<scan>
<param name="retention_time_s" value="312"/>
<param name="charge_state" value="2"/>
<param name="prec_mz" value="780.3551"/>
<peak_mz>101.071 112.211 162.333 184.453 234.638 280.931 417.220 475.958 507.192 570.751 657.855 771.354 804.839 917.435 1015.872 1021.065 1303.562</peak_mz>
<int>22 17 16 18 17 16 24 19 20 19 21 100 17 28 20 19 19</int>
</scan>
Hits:
1. QQQEESENAVQNR 0.90
Chemical formula: C60H98N22O27
Precursor error: -1.0 ppm
Share of listed intensity explained: 47%
Backbone bonds with an ion: 3 of 12
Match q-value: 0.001
Taxon: Eubacterium maltosivorans
Order not fixed by the main ion series: Q3-E5, S6-V10, Q11-R13
Matched peaks: y3 = 417.220; y8 = 917.435; y11 = 1303.562; a1 = 101.071; parent-H2O^2 = 771.354

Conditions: The sample is from Eubacterium maltosivorans. Conditions of this sample: material: cells; medium: basal medium with 2.5 g/L peptone and 2.5 g/L yeast extract; treatment: betaine; dose: 20 mM; time: late exponential phase. The enzyme used for digestion was trypsin. Setup: Orbitrap Exploris 480, HCD.